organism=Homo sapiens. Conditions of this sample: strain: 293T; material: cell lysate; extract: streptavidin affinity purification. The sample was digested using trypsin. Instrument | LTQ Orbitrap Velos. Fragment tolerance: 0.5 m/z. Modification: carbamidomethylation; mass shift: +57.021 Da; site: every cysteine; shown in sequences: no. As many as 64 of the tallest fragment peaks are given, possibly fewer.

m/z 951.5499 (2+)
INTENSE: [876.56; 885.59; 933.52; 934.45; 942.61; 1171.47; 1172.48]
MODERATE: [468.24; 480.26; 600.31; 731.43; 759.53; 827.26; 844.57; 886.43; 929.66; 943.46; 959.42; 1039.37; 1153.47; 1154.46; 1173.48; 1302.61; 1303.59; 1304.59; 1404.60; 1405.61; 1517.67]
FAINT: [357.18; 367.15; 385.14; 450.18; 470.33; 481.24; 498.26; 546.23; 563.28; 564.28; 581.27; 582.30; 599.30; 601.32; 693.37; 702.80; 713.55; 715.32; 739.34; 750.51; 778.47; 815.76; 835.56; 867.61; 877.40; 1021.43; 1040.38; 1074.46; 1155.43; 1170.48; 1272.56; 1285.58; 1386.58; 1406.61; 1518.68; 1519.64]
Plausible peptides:
1. TIGILTK[Label:2H(4)]PDLMDR[Label:13C(6)]GTEK[Label:2H(4)] | 0.99
Formula: C75[13C]6H134[2H]8N22O27S; Theoretical neutral mass: 1901.0839 Da; Bond coverage: 10 of 16; Source protein: Interferon-induced GTP-binding protein Mx2 (MX2, P20592); Neutral mass: 1901.085 Da; Order not fixed by the main ion series: T1-I2, G3-I4, L10-M11, R13-E16
What each peak is:
600.31 y5
715.32 y6
959.42 y8
1074.46 y9
1171.47 y10
1303.59 y11
1404.60 y12
702.80 y12++
1517.67 y13
759.53 y13++
844.57 y15++
385.14 b4
498.26 b5
599.30 b6
731.43 b7
1302.61 b12
876.56 b16++
1153.47 y10-H2O
1386.58 y12-H2O
367.15 b4-H2O
581.27 b6-H2O
1170.48 b11-NH3
357.18 a4
470.33 a5
480.26 b5-H2O or y8++
942.61 parent-H2O++
601.32 y5 13C
1172.48 y10 13C
1304.59 y11 13C
1405.61 y12 13C
1518.68 y13 13C